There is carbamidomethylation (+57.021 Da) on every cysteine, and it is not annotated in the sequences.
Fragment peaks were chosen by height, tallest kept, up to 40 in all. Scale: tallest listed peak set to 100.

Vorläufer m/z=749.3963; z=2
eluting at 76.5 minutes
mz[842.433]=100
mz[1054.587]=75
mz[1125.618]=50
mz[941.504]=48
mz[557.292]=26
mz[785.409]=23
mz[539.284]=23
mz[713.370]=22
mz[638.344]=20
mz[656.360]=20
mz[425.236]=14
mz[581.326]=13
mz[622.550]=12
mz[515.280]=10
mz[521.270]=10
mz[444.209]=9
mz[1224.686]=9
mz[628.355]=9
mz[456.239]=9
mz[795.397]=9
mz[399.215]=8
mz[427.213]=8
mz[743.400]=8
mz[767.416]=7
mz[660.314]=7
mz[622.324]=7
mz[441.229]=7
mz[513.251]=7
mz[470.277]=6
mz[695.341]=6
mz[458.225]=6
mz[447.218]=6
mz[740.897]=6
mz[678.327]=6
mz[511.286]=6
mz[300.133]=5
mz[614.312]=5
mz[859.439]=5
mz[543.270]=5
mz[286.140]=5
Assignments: 842.433 [y8]; 1054.587 [y10]; 1125.618 [y11]; 941.504 [y9]; 557.292 [b6]; 785.409 [y7]; 539.284 [b6-H2O]; 713.370 [b8]; 638.344 [y6]; 656.360 [b7]; 581.326 [y5]; 444.209 [b5]; 1224.686 [y12]; 767.416 [y7-H2O]; 740.897 [parent-NH3(2+)]
Sequence: GESVALVGFGTFSVK (prob. 0.99)
Calculated monoisotopic mass: 1496.7875 Da
Error: -6.3 ppm
Bonds covered: 8 of 14
Residues whose order the peaks leave open: G1-S3, T11-K15

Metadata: Proteins were proteolysed with trypsin. MS instrument: timsTOF Pro.